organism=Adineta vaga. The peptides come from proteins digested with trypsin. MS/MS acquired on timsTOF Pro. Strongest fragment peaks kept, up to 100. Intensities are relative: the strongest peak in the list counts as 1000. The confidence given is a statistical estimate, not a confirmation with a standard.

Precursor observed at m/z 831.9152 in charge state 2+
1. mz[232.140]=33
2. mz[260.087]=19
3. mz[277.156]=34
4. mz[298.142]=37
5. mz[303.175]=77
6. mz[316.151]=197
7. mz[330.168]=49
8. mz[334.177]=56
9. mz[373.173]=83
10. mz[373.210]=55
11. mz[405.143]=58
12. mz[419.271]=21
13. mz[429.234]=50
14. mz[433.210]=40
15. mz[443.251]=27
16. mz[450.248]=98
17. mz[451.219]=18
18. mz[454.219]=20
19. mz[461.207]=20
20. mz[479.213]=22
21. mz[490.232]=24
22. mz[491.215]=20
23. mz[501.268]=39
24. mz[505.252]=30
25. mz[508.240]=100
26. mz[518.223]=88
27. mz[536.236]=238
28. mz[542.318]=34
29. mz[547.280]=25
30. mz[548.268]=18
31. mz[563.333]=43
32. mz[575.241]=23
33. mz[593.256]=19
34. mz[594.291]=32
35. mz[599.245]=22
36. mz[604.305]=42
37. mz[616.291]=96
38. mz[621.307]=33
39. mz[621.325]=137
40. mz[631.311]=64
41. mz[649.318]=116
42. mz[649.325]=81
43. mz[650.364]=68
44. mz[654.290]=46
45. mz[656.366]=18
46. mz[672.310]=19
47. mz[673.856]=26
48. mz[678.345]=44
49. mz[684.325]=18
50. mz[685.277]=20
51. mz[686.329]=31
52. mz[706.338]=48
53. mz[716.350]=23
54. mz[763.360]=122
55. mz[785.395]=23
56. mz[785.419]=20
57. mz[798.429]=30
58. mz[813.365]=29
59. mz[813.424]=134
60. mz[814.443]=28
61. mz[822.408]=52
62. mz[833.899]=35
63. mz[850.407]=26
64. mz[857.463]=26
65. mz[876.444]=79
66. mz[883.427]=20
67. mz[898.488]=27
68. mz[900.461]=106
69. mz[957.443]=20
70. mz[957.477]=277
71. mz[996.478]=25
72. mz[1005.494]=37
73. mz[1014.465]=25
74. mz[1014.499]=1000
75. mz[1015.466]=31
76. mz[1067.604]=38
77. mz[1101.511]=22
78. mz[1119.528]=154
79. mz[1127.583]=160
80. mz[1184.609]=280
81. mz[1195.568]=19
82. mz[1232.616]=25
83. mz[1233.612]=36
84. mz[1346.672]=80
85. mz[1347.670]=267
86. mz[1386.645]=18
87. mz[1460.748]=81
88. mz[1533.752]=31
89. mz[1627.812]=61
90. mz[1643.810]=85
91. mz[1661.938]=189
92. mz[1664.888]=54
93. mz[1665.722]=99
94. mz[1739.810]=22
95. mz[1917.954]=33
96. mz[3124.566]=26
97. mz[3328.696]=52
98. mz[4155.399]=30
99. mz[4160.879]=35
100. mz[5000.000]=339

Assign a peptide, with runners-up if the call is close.
SDLYGLGGSYSLFAGR
Certainty: firm, 99%

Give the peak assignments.
- 1014.499: y10
- 1184.609: y12
- 957.477: y9
- 1347.670: y13
- 536.236: b5
- 316.151: b3
- 1127.583: y11
- 621.325: a6
- 813.424: y7
- 763.360: b8
- 649.318: b6
- 900.461: y8
- 508.240: a5
- 450.248: y4
- 518.223: b5-H2O
- 1460.748: y14
- 303.175: y3
- 650.364: y6
- 631.311: b6-H2O
- 334.177: internal LYG
- 706.338: b7
- 678.345: a7
- 563.333: y5
- 298.142: b3-H2O
- 277.156: internal LY
- 232.140: y2
- 850.407: b9
- 996.478: y10-H2O
- 479.213: b4
- 461.207: b4-H2O
- 883.427: y8-NH3
- 1195.568: b12-H2O
- 451.219: a4
Apparently also in the isolation window: VSELINELFDQPEK/2 at m/z 830.93, with y3 373.210, b4 429.234, y4 501.268, b5 542.318, y5 616.291, y7 876.444, b8 898.488, y8 1005.494, y9 1119.528, y10 1232.616